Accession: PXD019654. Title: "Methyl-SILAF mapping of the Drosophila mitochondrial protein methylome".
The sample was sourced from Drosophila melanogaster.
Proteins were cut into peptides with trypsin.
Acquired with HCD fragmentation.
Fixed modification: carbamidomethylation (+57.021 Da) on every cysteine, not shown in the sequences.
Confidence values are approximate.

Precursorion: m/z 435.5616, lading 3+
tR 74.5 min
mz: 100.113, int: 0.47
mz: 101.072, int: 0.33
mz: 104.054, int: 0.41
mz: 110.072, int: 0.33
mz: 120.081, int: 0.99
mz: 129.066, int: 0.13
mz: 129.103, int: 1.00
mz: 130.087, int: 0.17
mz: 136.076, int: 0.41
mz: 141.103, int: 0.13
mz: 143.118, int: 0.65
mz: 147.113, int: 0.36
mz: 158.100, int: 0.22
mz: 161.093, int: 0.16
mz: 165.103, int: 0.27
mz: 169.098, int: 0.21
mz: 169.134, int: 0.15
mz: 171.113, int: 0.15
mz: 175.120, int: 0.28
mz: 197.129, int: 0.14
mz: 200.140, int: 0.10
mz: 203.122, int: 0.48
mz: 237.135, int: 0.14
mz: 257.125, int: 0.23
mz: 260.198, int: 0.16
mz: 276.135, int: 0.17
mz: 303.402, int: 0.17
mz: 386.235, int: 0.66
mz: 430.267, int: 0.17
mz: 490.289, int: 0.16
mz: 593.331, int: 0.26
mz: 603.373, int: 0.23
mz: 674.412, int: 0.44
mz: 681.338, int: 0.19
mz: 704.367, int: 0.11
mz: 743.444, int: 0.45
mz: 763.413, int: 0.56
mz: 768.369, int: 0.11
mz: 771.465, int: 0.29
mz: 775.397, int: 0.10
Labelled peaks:
Imm-Q 101.072
Imm-M 104.054
Imm-H 110.072
Imm-Y 136.076
a2 203.122
y2 260.198
Proposed peptides:
* MVVHESQYAKL 0.40
Neutral mass: 1303.663 Da